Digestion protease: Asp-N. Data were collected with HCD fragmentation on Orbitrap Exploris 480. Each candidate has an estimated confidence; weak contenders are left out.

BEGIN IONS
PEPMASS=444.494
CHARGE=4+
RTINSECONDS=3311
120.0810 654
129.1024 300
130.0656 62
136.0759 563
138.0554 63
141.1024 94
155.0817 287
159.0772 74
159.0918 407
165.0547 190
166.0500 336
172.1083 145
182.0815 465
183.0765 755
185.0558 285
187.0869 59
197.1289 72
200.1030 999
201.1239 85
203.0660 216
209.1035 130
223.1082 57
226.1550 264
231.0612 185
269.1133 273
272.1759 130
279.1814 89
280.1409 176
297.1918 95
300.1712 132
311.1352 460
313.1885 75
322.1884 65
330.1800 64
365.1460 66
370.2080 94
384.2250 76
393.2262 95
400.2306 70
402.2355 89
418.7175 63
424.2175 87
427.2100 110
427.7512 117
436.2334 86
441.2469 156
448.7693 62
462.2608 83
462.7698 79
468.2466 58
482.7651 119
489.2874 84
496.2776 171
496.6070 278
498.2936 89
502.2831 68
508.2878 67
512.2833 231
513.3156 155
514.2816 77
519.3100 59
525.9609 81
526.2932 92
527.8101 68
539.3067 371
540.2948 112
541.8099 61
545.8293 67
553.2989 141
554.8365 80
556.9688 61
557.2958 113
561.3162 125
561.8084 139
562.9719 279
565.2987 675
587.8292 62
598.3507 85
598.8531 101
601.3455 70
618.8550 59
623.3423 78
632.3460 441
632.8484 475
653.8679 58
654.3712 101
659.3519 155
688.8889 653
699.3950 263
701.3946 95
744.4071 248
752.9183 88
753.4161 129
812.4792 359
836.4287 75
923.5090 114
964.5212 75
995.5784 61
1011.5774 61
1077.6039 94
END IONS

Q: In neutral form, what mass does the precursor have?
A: 1773.947 Da, from (m/z − 1.00728) × 4.

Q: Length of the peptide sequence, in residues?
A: Length: 15 residues.

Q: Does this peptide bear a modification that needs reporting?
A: None.

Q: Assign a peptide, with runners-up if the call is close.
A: AQAQLWLKRDPKASY (very strong)

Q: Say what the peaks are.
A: 200.1030 is b2; 183.0765 is b2-NH3; 565.2987 is y5; 688.8889 is y11++; 136.0759 is immonium Y; 632.8484 is y10++ isotope; 182.0815 is y1; 632.3460 is y10++; 159.0918 is immonium W; 539.3067 is y9++; 269.1133 is y2; 226.1550 is internal-PK; 744.4071 is y12-NH3++; 512.2833 is b5; 441.2469 is internal-QAQL; 513.3156 is internal-LKRD; 172.1083 is a2; 300.1712 is internal-LW; 272.1759 is internal-LW-CO; 753.4161 is y12++ isotope; 482.7651 is y8++; 654.3712 is b11++; 297.1918 is internal-PKA; 1077.6039 is y9; 526.2932 is y13+++ isotope; 752.9183 is y12++; 525.9609 is y13+++; 623.3423 is y10-H2O++; 384.2250 is internal-PKAS; 313.1885 is internal-AQL; 836.4287 is y7; 964.5212 is y8; 159.0772 is internal-AS; 400.2306 is internal-KRD; 502.2831 is y12+++; 418.7175 is y7++; 468.2466 is y4

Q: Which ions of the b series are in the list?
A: b2, b5 and b11.

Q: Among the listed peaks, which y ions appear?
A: y1, y2, y4, y5, y7, y8, y9, y10, y11, y12 and y13.

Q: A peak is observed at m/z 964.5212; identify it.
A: At m/z 964.5212 the ion is y8, which denotes the last 8 residues (KRDPKASY), charge 1+.